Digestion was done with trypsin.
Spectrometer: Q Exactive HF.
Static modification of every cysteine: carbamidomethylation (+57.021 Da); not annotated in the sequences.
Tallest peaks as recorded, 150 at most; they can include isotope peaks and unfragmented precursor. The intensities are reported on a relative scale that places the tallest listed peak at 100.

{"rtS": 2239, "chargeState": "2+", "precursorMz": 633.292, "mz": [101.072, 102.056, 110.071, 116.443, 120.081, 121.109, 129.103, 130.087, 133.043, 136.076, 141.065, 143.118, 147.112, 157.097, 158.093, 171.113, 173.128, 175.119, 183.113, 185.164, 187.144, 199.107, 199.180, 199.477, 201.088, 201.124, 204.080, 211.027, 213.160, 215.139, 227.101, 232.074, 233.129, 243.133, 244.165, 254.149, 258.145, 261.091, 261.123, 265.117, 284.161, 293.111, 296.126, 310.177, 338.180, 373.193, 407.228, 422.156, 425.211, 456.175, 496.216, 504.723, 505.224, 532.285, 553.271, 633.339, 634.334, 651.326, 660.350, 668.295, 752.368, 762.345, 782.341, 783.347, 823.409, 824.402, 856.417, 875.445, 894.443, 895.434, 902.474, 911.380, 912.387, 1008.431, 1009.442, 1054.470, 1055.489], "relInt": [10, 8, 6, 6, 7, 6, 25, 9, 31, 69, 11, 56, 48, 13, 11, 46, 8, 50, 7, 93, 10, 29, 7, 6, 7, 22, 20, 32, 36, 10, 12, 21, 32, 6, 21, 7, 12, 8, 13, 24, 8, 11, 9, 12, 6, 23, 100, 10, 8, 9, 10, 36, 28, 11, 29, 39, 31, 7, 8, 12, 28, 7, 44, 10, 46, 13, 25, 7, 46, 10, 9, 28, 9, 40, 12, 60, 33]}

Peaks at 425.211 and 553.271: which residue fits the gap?
Peak-to-peak difference 128.060; matches glutamine (Q), residue mass 128.059.

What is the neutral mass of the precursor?
1264.569 Da [(m/z − 1.00728) × 2].

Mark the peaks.
175.119 y1 +R, 338.180 y2 +Y, 425.211 y3 +S, 553.271 y4 +Q, 668.295 y5 +D, 782.341 y6 +N, 911.380 y7 +E, 1008.431 y8 +P, 504.723 y8^2, 171.113 b2 +GL, 258.145 b3 +S, 158.093 y1-NH3, 496.216 y8-NH3^2, 143.118 a2, 456.175 int. PEND, 101.072 Q immonium, 102.056 E immonium, 136.076 Y immonium, 505.224 y8^2 M+1, 783.347 y6 M+1, 912.387 y7 M+1, 1009.442 y8 M+1

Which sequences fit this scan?
GLSPENDQSYR, 99%

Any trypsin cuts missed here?
There are none.

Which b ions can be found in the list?
b2 and b3.

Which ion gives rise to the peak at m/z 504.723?
m/z 504.723 is labelled y8^2, which refers to the last 8 residues (PENDQSYR), charge 2+.